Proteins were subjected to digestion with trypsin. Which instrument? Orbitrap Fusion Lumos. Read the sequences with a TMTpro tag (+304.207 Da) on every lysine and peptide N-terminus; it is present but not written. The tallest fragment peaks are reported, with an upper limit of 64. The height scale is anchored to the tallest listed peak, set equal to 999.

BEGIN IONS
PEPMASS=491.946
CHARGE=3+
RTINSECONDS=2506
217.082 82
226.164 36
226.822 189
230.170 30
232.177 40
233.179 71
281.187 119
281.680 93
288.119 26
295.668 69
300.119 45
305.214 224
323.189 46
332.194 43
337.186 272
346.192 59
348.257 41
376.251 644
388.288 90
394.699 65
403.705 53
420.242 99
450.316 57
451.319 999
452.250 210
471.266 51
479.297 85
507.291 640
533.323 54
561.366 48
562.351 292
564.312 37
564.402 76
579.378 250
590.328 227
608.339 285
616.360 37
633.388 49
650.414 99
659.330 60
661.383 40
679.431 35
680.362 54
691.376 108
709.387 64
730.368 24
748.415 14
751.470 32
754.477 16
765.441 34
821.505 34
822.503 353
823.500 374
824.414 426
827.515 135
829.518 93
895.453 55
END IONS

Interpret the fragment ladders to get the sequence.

The precursor m/z of 491.946 at charge 3+ translates to a neutral mass of 1472.816 Da.

Starting from water plus a proton (19.018), the y series reads from the C-terminus:
y1 451.319: +432.301 = K(+304.21)
y2 579.378: +128.059 = Q
y3 650.414: +71.036 = A
y4 765.441: +115.027 = D
Intact peptide (MH+) less the final y ion: 708.38 = residues not identified by this step

In the b series, reading runs from the N-terminus and begins at a proton (1.007):
b1 376.251: +375.244 = A with the terminal +304.21
b2 507.291: +131.040 = M
b3 608.339: +101.048 = T
b4 709.387: +101.048 = T
b5 824.414: +115.027 = D
b6 895.453: +71.039 = A
The whole peptide (MH+ - H2O) lies 560.36 above the last b ion, matching perhaps K(+304.21) + Q (order unknown)

So the match is AMTTDAQK, and its mass works out to 1472.815 Da.

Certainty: 99%
Fragment assignments: {"451.319": "y1+", "226.164": "y1++", "579.378": "y2+", "650.414": "y3+", "765.441": "y4+", "376.251": "b1+", "507.291": "b2+", "608.339": "b3+", "709.387": "b4+", "824.414": "b5+", "895.453": "b6+", "561.366": "y2-H2O+", "562.351": "y2-NH3+", "281.680": "y2-NH3++", "633.388": "y3-NH3+", "748.415": "y4-NH3+", "590.328": "b3-H2O+", "691.376": "b4-H2O+", "348.257": "a1+", "479.297": "a2+", "217.082": "internal TD", "288.119": "internal TDA", "305.214": "intact tag"}